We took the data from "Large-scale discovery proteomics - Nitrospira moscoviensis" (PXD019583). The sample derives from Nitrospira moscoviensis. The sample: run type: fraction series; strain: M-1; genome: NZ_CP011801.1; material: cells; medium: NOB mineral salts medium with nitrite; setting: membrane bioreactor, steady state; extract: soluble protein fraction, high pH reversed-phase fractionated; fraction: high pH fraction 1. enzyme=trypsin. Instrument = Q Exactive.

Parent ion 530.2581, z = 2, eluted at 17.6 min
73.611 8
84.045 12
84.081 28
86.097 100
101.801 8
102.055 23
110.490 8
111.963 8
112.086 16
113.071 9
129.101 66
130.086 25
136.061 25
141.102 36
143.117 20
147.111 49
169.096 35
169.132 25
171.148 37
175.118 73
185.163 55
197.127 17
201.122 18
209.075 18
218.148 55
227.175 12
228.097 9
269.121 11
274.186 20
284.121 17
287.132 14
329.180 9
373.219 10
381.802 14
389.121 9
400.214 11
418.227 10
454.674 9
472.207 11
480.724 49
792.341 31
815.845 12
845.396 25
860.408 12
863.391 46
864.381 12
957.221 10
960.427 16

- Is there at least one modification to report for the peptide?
  No, none to report.

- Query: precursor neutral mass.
  The calculation (m/z − 1.00728) × 2 returns 1058.502 Da.

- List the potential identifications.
  VPADQMAEAK
Assignment confidence: very strong

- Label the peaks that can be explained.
  imm E-H2O at 84.045; imm K-NH3 at 84.081; imm E at 102.055; y1-H2O at 129.101; y1-NH3 at 130.086; y1 at 147.111; a2 at 169.132; b2 at 197.127; y2-NH3 at 201.122; y2 at 218.148; internal PAD at 284.121; y3-H2O at 329.180; y4-H2O at 400.214; y4 at 418.227; y9-NH3 2+ at 472.207; y9 2+ at 480.724; y7 at 792.341; y8 at 863.391; y9 at 960.427

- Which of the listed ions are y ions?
  y1, y2, y4, y7, y8 and y9.